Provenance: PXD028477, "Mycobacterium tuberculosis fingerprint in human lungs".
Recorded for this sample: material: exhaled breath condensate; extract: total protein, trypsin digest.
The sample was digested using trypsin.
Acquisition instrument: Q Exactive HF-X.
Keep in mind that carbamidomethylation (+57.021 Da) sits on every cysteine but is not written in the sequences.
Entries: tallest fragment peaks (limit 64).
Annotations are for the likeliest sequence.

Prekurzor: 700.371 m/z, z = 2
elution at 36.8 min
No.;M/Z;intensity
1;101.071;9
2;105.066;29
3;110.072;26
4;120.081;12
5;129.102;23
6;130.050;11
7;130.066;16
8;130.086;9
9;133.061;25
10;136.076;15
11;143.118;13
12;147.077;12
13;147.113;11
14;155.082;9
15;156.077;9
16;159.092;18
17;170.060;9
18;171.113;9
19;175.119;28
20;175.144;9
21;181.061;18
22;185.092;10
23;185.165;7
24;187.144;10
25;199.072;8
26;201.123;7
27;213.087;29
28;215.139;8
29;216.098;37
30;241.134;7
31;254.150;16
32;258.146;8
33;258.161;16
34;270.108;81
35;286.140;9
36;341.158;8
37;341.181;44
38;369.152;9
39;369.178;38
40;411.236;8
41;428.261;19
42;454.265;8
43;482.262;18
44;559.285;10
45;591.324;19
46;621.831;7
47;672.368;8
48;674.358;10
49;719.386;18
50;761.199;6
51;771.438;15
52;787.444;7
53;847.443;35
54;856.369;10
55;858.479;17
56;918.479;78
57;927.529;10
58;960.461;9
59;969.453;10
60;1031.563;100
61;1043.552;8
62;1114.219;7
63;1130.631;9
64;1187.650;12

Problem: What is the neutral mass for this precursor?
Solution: 1398.727 Da, the result of (m/z minus 1.00728) times 2.

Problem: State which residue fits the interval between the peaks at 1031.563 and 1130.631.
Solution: The spacing of 99.068 matches valine (V), whose residue mass is 99.068.

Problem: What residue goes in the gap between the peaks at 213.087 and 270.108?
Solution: The spacing comes out at 57.021. That corresponds to glycine (G), residue mass 57.021.

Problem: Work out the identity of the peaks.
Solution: 175.119 (y1 +R), 428.261 (y4 +PGV), 591.324 (y5 +Y), 719.386 (y6 +Q), 847.443 (y7 +Q), 918.479 (y8 +A), 1031.563 (y9 +I), 1130.631 (y10 +V), 1187.650 (y11 +G), 213.087 (b2 +DP), 270.108 (b3 +G), 369.178 (b4 +V), 482.262 (b5 +I), 411.236 (y4-17), 185.092 (a2), 341.181 (a4), 454.265 (a5), 155.082 (PG internal), 254.150 (PGV internal), 101.071 (immonium Q), 136.076 (immonium Y)

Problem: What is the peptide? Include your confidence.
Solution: DPGVIAQQYPGVR
Reliability: very strong
Alternatives: -

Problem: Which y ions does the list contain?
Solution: y1, y4, y5, y6, y7, y8, y9, y10 and y11.

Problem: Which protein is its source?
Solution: Mycoketide-CoA synthase (pks12, I6XD69, Mycobacterium tuberculosis), residues 1598 to 1610.

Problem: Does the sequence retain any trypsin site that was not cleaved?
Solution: None.